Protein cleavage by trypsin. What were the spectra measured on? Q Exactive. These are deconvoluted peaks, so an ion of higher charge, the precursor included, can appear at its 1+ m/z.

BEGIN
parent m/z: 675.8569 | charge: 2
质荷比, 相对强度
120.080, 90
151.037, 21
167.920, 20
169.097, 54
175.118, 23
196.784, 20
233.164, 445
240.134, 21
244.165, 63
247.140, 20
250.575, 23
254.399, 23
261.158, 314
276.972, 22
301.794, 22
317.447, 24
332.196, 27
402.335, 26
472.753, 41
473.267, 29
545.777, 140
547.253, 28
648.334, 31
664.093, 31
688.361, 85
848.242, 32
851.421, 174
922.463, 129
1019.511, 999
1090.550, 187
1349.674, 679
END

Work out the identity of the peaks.
y2 (244.165), y4 (473.267), y6 (688.361), y7 (851.421), y8 (922.463), y9 (1019.511), y10 (1090.550), y10++ (545.777), b2 (261.158), b3 (332.196), a2 (233.164), internal AP (169.097), internal APA (240.134), immonium F (120.080)

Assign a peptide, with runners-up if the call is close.
FIAPAYSQTQPK [firm, 99%]

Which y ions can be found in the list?
y2, y4, y6, y7, y8, y9 and y10.

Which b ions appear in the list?
b2 and b3.

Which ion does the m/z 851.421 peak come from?
You are looking at y7 at m/z 851.421, which corresponds to the last 7 residues (YSQTQPK), charge 1+.

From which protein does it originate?
Uncharacterized protein (AXX17_At2g15630, A0A178W283), residues 621 to 632 (shared; other genes: 2).